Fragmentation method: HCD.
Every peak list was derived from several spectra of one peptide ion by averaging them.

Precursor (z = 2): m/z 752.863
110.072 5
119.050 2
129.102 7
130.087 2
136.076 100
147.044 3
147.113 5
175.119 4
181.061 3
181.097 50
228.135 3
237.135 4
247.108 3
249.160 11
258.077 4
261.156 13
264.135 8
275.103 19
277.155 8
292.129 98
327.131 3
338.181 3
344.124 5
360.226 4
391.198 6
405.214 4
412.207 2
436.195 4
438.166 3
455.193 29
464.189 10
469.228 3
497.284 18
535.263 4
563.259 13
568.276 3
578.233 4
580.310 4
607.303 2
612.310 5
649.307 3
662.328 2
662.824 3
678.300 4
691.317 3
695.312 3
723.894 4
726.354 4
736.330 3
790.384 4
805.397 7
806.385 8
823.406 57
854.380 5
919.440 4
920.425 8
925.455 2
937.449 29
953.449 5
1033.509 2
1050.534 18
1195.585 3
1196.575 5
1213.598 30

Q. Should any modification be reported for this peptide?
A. No, none to report.

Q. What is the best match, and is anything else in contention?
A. YQYLNPNDHVNK
Estimated probability: 99%

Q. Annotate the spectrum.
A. 136.08: imm(Y); 292.13: b_2; 823.41: y_7; 1213.60: y_10; 937.45: y_8; 455.19: b_3; 275.10: b_2-NH3; 497.28: y_4; 1050.53: y_9; 563.26: int. PNDHV; 261.16: y_2; 249.16: int. YL-CO; 464.19: int. PNDH; 920.43: y_8-NH3; 806.39: y_7-NH3; 264.14: a_2; 277.16: int. YL; 129.10: y_1-H2O; 805.40: y_7-H2O; 391.20: int. YLN; 1196.58: y_10-NH3; 110.07: imm(H); 612.31: y_5; 147.11: y_1; 405.21: int. QYL; 360.23: y_3; 237.14: int. HV; 726.35: y_6; 919.44: y_8-H2O; 438.17: b_3-NH3; 327.13: int. PND; 662.82: y_11-NH3++; 469.23: y_8++; 228.14: int. LN; 1195.59: y_10-H2O; 568.28: b_4; 1033.51: y_9-NH3; 130.09: y_1-NH3; 662.33: y_11-H2O++; 412.21: y_7++; 607.30: y_10++

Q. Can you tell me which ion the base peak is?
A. Ion: imm(Y). m/z: 136.076. Corresponds to the immonium ion of tyrosine.

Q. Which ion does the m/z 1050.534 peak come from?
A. What appears at m/z 1050.534 is y_9, namely the last 9 residues (LNPNDHVNK), charge 1+.